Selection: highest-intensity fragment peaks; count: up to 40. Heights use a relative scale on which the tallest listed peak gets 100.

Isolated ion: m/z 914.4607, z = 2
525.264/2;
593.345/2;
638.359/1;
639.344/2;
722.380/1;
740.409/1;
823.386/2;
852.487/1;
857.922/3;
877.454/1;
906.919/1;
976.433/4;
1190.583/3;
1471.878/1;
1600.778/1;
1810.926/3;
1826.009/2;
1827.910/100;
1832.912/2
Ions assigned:
| m/z | ion |
|---|---|
| 976.433 | y8 |
| 1190.583 | y10 |
| 857.922 | y15 2+ |
| 525.264 | b5 |
| 638.359 | b6 |
| 852.487 | b8 |
| 1600.778 | y14-NH3 |
| 722.380 | b7-NH3 |
| 1827.910 | prec |
Match: IPEANITISTDAYYTR
P(correct): 90%
PTMs: none
Theoretical neutral mass: 1826.9050 Da
Matched intensity: 87%
Backbone bonds with an ion: 4 of 15
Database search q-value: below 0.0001
Stretches of unproven order: P2-N5, T7-I8, S9-R16

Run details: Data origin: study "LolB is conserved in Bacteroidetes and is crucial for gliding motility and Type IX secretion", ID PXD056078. Taxonomy: Flavobacterium johnsoniae. Outer membrane fractions of Flavobacterium johnsoniae wild type and lolA1 or lolB1 deletion strains grown in rich CYE medium were compared by label-free proteomics. The aim was to see which outer membrane proteins and lipoproteins, especially gliding and Type IX secretion components, depend on LolA1 and LolB1. The protease here was trypsin. Run on timsTOF Pro.